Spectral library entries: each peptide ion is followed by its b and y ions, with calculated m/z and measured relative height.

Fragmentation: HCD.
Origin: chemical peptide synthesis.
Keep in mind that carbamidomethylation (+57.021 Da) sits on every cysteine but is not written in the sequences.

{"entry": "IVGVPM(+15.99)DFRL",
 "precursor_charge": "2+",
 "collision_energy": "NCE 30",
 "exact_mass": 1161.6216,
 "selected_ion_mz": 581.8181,
 "peaks": [[132.102, 60, "y1"], [213.160, 410, "b2"], [270.181, 700, "b3"], [288.203, 10, "y2"], [369.250, 90, "b4"], [397.697, 410, "y6++"], [435.271, 170, "y3"], [447.231, 30, "y7++"], [525.276, 30, "y9++"], [550.298, 20, "y4"], [697.334, 30, "y5"], [794.387, 1000, "y6"], [893.455, 20, "y7"], [950.476, 500, "y8"], [1049.545, 50, "y9"]]}

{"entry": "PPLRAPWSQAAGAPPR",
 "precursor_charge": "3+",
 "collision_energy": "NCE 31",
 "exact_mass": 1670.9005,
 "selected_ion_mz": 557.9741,
 "peaks": [[175.119, 40, "y1"], [369.224, 170, "y3"], [409.737, 30, "b7++"], [440.262, 30, "y4"], [453.253, 30, "b8++"], [464.298, 20, "b4"], [497.283, 370, "y5"], [517.283, 140, "b9++"], [552.801, 150, "b10++"], [568.320, 400, "y6"], [588.320, 70, "b11++"], [616.830, 30, "b12++"], [639.357, 320, "y7"], [682.863, 20, "y13++"], [739.405, 120, "y14++"], [767.416, 60, "y8"], [787.931, 1000, "y15++"], [818.467, 60, "b7"], [854.448, 30, "y9"], [905.499, 30, "b8"]]}

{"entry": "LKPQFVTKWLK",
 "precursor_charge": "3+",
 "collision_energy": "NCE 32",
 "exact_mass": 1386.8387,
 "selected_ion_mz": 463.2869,
 "peaks": [[147.113, 250, "y1"], [242.186, 160, "b2"], [260.197, 150, "y2"], [338.213, 20, "y5++"], [446.276, 190, "y3"], [461.281, 20, "y7++"], [525.311, 80, "y8++"], [564.832, 60, "b9++"], [573.837, 1000, "y9++"], [614.366, 30, "b5"], [675.419, 270, "y5"], [774.487, 230, "y6"], [921.556, 550, "y7"], [1049.614, 120, "y8"]]}

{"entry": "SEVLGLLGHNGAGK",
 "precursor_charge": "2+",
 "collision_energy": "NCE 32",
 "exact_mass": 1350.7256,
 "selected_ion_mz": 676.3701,
 "peaks": [[147.113, 50, "y1"], [204.134, 90, "y2"], [217.082, 1000, "b2"], [275.171, 20, "y3"], [316.150, 700, "b3"], [332.193, 60, "y4"], [429.234, 20, "b4"], [446.236, 170, "y5"], [462.257, 160, "y10++"], [486.256, 130, "b5"], [518.799, 200, "y11++"], [568.333, 150, "y12++"], [583.295, 190, "y6"], [599.340, 80, "b6"], [640.316, 600, "y7"], [753.400, 530, "y8"], [866.484, 200, "y9"], [906.504, 110, "b9"], [923.506, 990, "y10"], [1036.590, 450, "y11"], [1077.569, 10, "b11"], [1135.658, 100, "y12"], [1148.606, 20, "b12"], [1205.627, 20, "b13"]]}

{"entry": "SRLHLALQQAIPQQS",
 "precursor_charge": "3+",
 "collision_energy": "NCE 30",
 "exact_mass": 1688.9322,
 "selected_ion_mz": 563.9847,
 "peaks": [[106.050, 30, "y1"], [234.108, 100, "y2"], [304.187, 20, "b5++"], [339.706, 50, "b6++"], [396.248, 40, "b7++"], [459.220, 190, "y4"], [460.277, 120, "b8++"], [494.283, 40, "b4"], [524.307, 540, "b9++"], [559.825, 1000, "b10++"], [607.367, 50, "b5"], [616.367, 210, "b11++"], [664.893, 10, "b12++"], [678.405, 50, "b6"], [728.923, 20, "b13++"], [791.489, 50, "b7"], [919.547, 40, "b8"], [1118.643, 50, "b10"], [1231.727, 50, "b11"]]}

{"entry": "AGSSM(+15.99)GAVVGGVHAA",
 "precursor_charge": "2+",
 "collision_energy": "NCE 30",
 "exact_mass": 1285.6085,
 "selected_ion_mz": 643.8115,
 "peaks": [[129.066, 90, "b2"], [216.098, 110, "b3"], [298.151, 580, "y3"], [303.130, 60, "b4"], [397.219, 50, "y4"], [450.165, 190, "b5"], [454.241, 160, "y5"], [492.750, 140, "y11++"], [507.187, 50, "b6"], [511.262, 910, "y6"], [536.266, 210, "y12++"], [563.769, 150, "b13++"], [578.224, 120, "b7"], [579.782, 50, "y13++"], [599.288, 120, "b14++"], [608.293, 110, "y14++"], [610.331, 880, "y7"], [677.292, 110, "b8"], [709.399, 650, "y8"], [776.361, 60, "b9"], [780.436, 200, "y9"], [837.458, 1000, "y10"], [984.493, 220, "y11"], [1071.525, 60, "y12"], [1158.557, 50, "y13"]]}

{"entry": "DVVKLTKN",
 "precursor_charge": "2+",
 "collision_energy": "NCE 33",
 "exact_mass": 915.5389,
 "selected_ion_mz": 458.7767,
 "peaks": [[133.061, 882, "y1"], [215.103, 1000, "b2"], [261.156, 353, "y2"], [302.195, 118, "y5++"], [314.171, 235, "b3"], [351.729, 147, "y6++"], [362.203, 294, "y3"], [392.750, 177, "b7++"], [475.287, 353, "y4"], [555.350, 265, "b5"], [603.382, 794, "y5"], [656.398, 118, "b6"], [702.451, 853, "y6"]]}

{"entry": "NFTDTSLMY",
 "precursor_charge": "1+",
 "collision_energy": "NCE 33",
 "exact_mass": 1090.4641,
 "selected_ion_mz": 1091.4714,
 "peaks": [[182.081, 30, "y1"], [262.119, 1000, "b2"], [313.122, 240, "y2"], [363.166, 430, "b3"], [426.206, 30, "y3"], [478.193, 400, "b4"], [513.238, 40, "y4"], [579.241, 360, "b5"], [614.285, 80, "y5"], [666.273, 260, "b6"], [779.357, 190, "b7"], [910.398, 50, "b8"]]}

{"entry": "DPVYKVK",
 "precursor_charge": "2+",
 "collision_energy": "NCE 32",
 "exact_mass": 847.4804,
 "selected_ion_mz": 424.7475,
 "peaks": [[147.113, 260, "y1"], [213.087, 370, "b2"], [246.181, 300, "y2"], [312.155, 150, "b3"], [367.234, 690, "y6++"], [374.276, 200, "y3"], [475.219, 50, "b4"], [537.340, 1000, "y4"], [636.408, 760, "y5"], [702.382, 40, "b6"], [733.461, 90, "y6"]]}

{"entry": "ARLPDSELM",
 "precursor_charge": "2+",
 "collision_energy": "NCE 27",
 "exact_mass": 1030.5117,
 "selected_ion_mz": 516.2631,
 "peaks": [[150.058, 390, "y1"], [228.146, 10, "b2"], [263.142, 160, "y2"], [320.674, 10, "b6++"], [341.230, 20, "b3"], [385.196, 90, "b7++"], [441.738, 60, "b8++"], [553.309, 70, "b5"], [640.341, 60, "b6"], [769.384, 1000, "b7"], [882.468, 540, "b8"]]}

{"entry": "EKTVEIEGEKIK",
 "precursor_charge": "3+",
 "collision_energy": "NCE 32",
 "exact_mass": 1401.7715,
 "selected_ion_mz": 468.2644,
 "peaks": [[147.113, 160, "y1"], [194.650, 10, "y3++"], [258.145, 120, "b2"], [260.197, 120, "y2"], [287.682, 160, "y5++"], [294.155, 10, "b5++"], [352.203, 50, "y6++"], [359.193, 50, "b3"], [388.292, 170, "y3"], [408.745, 100, "y7++"], [458.261, 70, "b4"], [473.266, 50, "y8++"], [517.334, 80, "y4"], [522.800, 40, "y9++"], [573.324, 120, "y10++"], [574.356, 1000, "y5"], [587.304, 230, "b5"], [628.840, 20, "b11++"], [637.372, 40, "y11++"], [700.388, 60, "b6"], [703.398, 710, "y6"], [816.483, 170, "y7"], [945.525, 150, "y8"]]}

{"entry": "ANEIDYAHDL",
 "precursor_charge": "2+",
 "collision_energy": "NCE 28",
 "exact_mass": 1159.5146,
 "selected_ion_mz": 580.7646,
 "peaks": [[186.087, 740, "b2"], [247.129, 30, "y2"], [315.130, 760, "b3"], [367.161, 30, "y6++"], [384.188, 440, "y3"], [428.214, 70, "b4"], [455.225, 240, "y4"], [543.241, 20, "b5"], [545.246, 30, "y9++"], [618.288, 260, "y5"], [733.315, 1000, "y6"], [846.399, 470, "y7"], [975.442, 330, "y8"], [1089.485, 20, "y9"]]}

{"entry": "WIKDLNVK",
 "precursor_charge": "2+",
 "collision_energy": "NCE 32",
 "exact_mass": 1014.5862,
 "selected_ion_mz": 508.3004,
 "peaks": [[147.113, 180, "y1"], [246.181, 70, "y2"], [300.171, 100, "b2"], [358.719, 70, "y6++"], [360.224, 80, "y3"], [415.261, 70, "y7++"], [473.308, 180, "y4"], [543.293, 50, "b4"], [588.335, 350, "y5"], [656.377, 20, "b5"], [716.430, 1000, "y6"], [770.420, 60, "b6"], [829.514, 310, "y7"], [869.488, 30, "b7"]]}

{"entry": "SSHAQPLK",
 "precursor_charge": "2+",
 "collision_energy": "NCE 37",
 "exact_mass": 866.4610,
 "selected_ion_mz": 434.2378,
 "peaks": [[147.113, 1000, "y1"], [256.117, 70, "b5++"], [260.197, 120, "y2"], [312.130, 280, "b3"], [347.206, 280, "y6++"], [357.250, 420, "y3"], [383.167, 150, "b4"], [511.226, 540, "b5"], [556.345, 250, "y5"], [608.279, 100, "b6"]]}